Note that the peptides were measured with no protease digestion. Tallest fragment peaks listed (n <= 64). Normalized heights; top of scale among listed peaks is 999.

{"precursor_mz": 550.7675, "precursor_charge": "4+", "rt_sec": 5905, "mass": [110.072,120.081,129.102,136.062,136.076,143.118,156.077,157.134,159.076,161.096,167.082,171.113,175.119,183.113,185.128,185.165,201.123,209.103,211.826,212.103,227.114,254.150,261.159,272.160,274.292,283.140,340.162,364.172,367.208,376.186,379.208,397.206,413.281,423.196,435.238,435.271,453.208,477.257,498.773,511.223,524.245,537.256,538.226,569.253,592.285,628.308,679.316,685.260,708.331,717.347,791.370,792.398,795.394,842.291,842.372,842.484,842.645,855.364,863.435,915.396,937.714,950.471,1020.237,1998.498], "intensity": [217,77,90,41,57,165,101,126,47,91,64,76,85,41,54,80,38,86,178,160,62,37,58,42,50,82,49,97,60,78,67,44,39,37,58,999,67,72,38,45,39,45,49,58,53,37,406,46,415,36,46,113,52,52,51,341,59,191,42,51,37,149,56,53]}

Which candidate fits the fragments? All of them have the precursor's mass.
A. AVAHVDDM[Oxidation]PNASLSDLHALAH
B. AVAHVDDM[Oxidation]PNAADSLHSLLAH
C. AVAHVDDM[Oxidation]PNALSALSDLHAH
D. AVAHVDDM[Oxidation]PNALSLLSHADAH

C, sequence AVAHVDDM[Oxidation]PNALSALSDLHAH.

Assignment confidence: very strong
Ion assignments: 156.08 y1, 227.11 y2, 364.17 y3, 477.26 y4, 592.29 y5, 679.32 y6, 340.16 y6^2, 792.40 y7, 863.44 y8, 950.47 y9, 171.11 b2, 379.21 b4, 708.33 b7, 855.36 b8, 569.25 b11^2, 209.10 y2-H2O, 791.37 b8-CH4SO, 143.12 a2, 254.15 internal-ALS-H2O, 272.16 internal-ALS, 283.14 internal-PNA, 423.20 internal-AHVD, 453.21 internal-SDLH, 110.07 immonium H